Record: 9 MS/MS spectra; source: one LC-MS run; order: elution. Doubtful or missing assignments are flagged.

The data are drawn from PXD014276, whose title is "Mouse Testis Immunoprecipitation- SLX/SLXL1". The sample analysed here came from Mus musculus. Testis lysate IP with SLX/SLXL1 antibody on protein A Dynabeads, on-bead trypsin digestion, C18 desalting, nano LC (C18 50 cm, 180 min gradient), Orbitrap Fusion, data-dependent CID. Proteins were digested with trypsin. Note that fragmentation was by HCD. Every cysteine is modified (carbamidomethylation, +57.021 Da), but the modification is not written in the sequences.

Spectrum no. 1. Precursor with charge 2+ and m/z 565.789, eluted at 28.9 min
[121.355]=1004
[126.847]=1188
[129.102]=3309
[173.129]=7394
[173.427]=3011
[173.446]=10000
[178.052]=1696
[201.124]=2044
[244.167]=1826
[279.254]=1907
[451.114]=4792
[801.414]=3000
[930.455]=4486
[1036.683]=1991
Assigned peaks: 244.167 y2; 801.414 y7; 930.455 y8; 201.124 b2; 129.102 y1-H2O; 173.129 a2
Candidate: SLEDAEKNPK (prob. 90%)
Elemental formula: C47H79N13O19
Measured neutral mass: 1129.563 Da

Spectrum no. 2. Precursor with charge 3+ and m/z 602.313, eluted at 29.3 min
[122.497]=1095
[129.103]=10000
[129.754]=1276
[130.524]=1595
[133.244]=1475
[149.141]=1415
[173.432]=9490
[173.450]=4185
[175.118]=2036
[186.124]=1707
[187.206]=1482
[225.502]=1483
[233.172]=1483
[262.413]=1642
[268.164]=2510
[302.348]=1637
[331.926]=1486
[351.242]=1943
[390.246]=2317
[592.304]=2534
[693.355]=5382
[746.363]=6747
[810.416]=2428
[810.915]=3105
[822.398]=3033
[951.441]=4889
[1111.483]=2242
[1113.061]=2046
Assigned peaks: 175.118 y1; 390.246 y3; 592.304 y5; 693.355 y6; 822.398 y7; 951.441 y8; 1111.483 y9; 746.363 y13^2; 810.416 y14^2; 186.124 b2; 268.164 internal-PGI; 810.915 y14^2 isotope
Candidate: GKKPGIICEETSDSKR (prob. 99%)
Elemental formula: C74H129N23O27S
Measured neutral mass: 1803.917 Da

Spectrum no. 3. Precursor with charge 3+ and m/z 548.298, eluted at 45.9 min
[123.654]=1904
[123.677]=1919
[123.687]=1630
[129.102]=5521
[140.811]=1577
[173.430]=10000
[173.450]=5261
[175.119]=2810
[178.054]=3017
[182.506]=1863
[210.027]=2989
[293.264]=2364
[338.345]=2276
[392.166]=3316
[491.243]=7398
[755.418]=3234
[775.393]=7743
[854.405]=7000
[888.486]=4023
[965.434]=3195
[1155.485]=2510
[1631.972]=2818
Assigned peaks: 175.119 y1; 392.166 y3; 491.243 y4; 775.393 y7; 888.486 y8; 755.418 b7
Candidate: RKPSSQALGNIVGCR (prob. 90%)
Elemental formula: C67H119N25O21S
Measured neutral mass: 1641.872 Da

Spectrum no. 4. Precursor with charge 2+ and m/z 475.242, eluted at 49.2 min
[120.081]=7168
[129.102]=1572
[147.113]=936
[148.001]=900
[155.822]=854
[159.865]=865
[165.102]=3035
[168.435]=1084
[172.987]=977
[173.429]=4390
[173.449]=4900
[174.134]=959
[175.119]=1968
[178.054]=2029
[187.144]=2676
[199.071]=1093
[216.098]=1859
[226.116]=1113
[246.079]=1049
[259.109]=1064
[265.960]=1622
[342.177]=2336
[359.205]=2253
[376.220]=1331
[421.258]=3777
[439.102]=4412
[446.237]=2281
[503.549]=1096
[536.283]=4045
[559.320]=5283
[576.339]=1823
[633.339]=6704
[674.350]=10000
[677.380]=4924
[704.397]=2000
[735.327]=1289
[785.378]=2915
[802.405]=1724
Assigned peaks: 175.119 y1; 359.205 y3; 446.237 y4; 559.320 y5; 674.350 y6; 802.405 y7; 342.177 y3-NH3; 785.378 y7-NH3; 259.109 b2-NH3; 120.081 F immonium
Candidate: FQDLSPSR (prob. 99%)
Elemental formula: C41H64N12O14
Measured neutral mass: 948.469 Da

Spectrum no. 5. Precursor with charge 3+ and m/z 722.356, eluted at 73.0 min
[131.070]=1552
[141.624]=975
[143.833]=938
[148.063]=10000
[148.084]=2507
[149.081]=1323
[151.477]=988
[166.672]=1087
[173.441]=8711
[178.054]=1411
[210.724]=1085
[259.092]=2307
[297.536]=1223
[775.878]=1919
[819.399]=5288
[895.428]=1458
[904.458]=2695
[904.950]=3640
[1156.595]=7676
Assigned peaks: 1156.595 y12; 775.878 y16^2; 819.399 y17^2; 904.458 y19^2; 259.092 b2
Candidate: EEVGISGAEHPSLSGSAGVPER (prob. 60%)
Measured neutral mass: 2164.046 Da

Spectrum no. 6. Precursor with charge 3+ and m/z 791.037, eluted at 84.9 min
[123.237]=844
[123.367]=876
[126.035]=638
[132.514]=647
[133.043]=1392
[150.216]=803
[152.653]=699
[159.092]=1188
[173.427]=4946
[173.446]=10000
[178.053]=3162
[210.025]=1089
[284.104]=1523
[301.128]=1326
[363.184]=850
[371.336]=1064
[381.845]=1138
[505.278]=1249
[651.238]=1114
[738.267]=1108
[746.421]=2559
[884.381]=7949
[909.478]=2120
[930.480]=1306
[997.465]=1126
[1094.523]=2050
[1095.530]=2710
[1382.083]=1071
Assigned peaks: 363.184 y3; 884.381 y7; 997.465 y8; 1094.523 y9; 133.043 C(cam) immonium; 1095.530 y9 isotope
Candidate: IKEEQGLMSTCPLPTCYESK (prob. 60%)
Measured neutral mass: 2370.089 Da

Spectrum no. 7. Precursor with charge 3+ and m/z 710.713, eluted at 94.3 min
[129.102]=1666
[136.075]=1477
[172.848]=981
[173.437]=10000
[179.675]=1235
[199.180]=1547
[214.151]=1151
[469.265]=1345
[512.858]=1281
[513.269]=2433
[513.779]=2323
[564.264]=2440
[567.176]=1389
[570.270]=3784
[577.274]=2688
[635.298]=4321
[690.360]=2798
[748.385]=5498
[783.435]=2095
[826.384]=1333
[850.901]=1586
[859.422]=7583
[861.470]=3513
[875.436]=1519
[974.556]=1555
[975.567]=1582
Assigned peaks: 564.264 y5; 635.298 y6; 748.385 y7; 861.470 y8; 974.556 y9; 783.435 b7; 513.269 b9^2; 129.102 y1-H2O; 975.567 y9 isotope
Candidate: KIQANVENQMLIIASDSQK (prob. 90%)
Elemental formula: C90H156N26O31S
Measured neutral mass: 2129.117 Da

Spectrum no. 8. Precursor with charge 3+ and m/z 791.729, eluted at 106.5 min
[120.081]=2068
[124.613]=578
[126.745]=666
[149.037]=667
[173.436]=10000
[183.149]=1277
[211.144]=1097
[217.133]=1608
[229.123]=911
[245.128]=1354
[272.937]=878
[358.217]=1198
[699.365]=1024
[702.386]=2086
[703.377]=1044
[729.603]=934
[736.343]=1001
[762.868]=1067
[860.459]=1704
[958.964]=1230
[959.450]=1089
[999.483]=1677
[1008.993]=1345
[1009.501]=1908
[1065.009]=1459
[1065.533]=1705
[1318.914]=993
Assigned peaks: 702.386 y7; 860.459 y9; 958.964 y18^2; 245.128 b2; 358.217 b3; 999.483 y19-H2O^2; 217.133 a2; 120.081 F immonium
Candidate: FPLVADLFHDDKDSAPATNTAK (prob. 60%)
Measured neutral mass: 2372.165 Da

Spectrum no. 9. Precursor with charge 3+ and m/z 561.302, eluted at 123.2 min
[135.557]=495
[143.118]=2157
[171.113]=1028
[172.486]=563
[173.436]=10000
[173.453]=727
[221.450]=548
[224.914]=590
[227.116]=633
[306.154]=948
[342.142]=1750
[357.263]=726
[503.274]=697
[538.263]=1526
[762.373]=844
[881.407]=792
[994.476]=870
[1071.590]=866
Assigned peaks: 342.142 y3; 538.263 y5; 881.407 y8; 994.476 y9; 171.113 b2; 143.118 a2; 306.154 internal-PAH
Candidate: GLVPAHLLDDLPVHGE (prob. 90%)
Elemental formula: C76H120N20O23
Measured neutral mass: 1680.884 Da